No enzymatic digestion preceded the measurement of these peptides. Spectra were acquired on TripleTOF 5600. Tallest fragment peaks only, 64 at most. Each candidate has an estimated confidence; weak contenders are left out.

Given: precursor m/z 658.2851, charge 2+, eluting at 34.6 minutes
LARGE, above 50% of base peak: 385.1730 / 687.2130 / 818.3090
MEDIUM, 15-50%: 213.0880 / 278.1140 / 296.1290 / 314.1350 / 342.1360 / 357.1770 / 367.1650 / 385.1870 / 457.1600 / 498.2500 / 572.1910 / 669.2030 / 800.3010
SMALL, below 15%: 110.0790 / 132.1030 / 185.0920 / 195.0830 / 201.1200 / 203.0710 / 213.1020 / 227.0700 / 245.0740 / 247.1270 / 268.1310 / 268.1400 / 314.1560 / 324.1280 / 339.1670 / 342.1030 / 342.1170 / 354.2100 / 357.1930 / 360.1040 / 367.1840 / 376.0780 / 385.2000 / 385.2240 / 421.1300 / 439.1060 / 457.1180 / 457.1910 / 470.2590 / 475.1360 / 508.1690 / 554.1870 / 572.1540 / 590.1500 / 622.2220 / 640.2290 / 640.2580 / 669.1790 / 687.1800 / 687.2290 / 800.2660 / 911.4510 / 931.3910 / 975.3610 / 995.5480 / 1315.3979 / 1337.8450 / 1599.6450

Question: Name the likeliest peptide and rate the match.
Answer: (pyro)-QTTALPDEDDDL
Confidence: secure, 99%

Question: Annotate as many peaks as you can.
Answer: y1 = 132.1030; a2 = 185.0920; b2 = 213.0880; internal DE-H2O = 227.0700; internal DE = 245.0740; y2 = 247.1270; b3-H2O = 296.1290; b3 = 314.1350; internal PDE = 342.1360; a4 = 357.1770; internal DED = 360.1040; b4-H2O = 367.1650; b4 = 385.1730; internal PDED = 457.1600; a5 = 470.2590; internal DEDD = 475.1360; b5 = 498.2500; internal PDEDD = 572.1910; internal PDEDDD = 687.2130; y7-H2O = 800.3010; y7 = 818.3090; y8 = 931.3910

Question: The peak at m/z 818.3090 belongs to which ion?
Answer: The signal at m/z 818.3090 is annotated y7: the last 7 residues (PDEDDDL), charge 1+.